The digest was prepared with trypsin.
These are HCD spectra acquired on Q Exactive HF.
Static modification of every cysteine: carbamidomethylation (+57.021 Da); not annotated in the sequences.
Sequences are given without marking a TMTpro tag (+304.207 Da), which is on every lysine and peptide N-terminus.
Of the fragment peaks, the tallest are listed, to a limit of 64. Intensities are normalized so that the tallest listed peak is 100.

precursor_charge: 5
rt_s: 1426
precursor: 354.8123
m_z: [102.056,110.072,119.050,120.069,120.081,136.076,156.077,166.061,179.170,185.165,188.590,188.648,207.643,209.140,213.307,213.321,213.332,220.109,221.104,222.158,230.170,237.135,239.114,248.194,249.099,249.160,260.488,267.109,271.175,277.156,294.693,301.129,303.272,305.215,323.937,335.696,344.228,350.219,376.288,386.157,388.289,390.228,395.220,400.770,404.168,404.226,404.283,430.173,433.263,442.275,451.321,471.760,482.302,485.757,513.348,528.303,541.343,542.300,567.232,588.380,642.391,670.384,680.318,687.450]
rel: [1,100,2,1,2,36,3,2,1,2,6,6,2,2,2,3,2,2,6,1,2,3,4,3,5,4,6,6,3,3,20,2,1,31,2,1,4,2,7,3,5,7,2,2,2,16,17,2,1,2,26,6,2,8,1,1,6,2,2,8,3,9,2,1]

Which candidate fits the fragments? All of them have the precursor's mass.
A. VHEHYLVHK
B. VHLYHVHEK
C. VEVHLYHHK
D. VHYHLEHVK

A, i.e. VHEHYLVHK.

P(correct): 99%
Ion assignments: 102.056 (immonium E) | 110.072 (immonium H) | 136.076 (immonium Y) | 209.140 (int. VH-CO) | 237.135 (int. VH) | 239.114 (int. HE-CO) | 249.099 (int. HE-H2O) | 249.160 (int. YL-CO) | 267.109 (int. HE) | 271.175 (b2++) | 277.156 (int. YL) | 294.693 (y2++) | 301.129 (int. HY) | 305.215 (whole tag) | 335.696 (b3++) | 344.228 (y3++) | 350.219 (int. LVH) | 376.288 (a1) | 386.157 (int. HEH-H2O) | 395.220 (b4-H2O++) | 400.770 (y4++) | 404.168 (int. HEH) | 404.226 (b4++) | 404.283 (b1) | 430.173 (int. EHY) | 451.321 (y1) | 482.302 (y5++) | 485.757 (b5++) | 513.348 (a2) | 541.343 (b2) | 542.300 (b6++) | 567.232 (int. HEHY) | 588.380 (y2) | 642.391 (a3) | 670.384 (b3) | 687.450 (y3)